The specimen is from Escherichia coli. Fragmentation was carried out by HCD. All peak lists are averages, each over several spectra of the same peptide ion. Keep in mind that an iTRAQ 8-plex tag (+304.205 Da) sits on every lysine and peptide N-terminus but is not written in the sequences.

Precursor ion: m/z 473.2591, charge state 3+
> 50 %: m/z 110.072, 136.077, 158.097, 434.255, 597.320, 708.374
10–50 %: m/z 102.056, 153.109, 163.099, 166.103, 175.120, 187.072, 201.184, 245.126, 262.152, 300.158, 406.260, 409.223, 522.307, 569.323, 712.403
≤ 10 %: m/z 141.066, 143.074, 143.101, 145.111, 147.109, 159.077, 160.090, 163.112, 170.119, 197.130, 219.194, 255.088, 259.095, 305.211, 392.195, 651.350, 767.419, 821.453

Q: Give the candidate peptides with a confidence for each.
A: EYLGELFSR
Conf.: 99%
Other possibilities: nothing close

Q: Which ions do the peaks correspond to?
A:
  434.255 b1+
  136.077 immonium Y
  158.097 y1-NH3+
  708.374 y6+
  597.320 b2+
  175.120 y1+
  522.307 y4+
  409.223 y3+
  569.323 a2+
  245.126 y2-NH3+
  187.072 internal-GE
  262.152 y2+
  102.056 immonium E
  300.158 internal-LGE
  406.260 a1+
  651.350 y5+
  159.077 internal-GE-CO
  821.453 y7+
  767.419 b4+
  305.211 tag ion
  392.195 y3-NH3+